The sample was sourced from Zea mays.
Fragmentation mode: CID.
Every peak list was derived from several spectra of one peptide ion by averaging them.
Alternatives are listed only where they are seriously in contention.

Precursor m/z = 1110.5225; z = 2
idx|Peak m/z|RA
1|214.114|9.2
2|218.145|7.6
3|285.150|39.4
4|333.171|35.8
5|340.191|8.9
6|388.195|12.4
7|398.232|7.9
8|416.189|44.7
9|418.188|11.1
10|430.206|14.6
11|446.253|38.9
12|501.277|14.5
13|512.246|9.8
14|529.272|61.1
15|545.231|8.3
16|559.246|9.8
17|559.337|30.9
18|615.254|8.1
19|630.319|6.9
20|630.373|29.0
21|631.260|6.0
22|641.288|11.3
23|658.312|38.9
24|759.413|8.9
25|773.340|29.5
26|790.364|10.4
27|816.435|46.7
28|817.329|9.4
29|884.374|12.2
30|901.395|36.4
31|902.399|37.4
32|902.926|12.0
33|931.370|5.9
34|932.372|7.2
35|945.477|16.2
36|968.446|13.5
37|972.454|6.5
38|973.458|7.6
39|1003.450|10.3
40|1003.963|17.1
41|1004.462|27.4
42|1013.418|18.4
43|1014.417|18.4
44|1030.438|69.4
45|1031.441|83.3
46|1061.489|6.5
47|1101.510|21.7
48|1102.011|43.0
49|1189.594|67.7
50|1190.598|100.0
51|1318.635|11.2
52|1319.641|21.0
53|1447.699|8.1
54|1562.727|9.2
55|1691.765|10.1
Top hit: VNAMIEDQ(+0.98)EPFEGEALLDAK
Certainty: near certain, 99%
Formula: C96H150N22O36S | Calculated monoisotopic mass: 2219.0304 Da | Bonds covered: 16 of 19
Interpreted peaks: b2 (214.114), y2 (218.145), b3 (285.150), y3 (333.171), a4 (388.195), b4 (416.189), internal-NAMI (430.206), y4 (446.253), a5 (501.277), b5-NH3 (512.246), b5 (529.272), y5 (559.337), a6 (630.319), y6 (630.373), internal-PFEGEA (631.260), b6-NH3 (641.288), b6 (658.312), y7 (759.413), b7 (773.340), y8 (816.435), b8-H2O (884.374), b8 (902.399), y16(2+) (902.926), y9 (945.477), y17(2+) (968.446), y18(2+) (1003.963), y18(2+) isotope (1004.462), b9-H2O (1013.418), b9-NH3 (1014.417), b9 (1031.441), precursor-H2O(2+) (1101.510), precursor-NH3(2+) (1102.011), y11 (1189.594), y12 (1318.635), y13 (1447.699), y14 (1562.727), y15 (1691.765)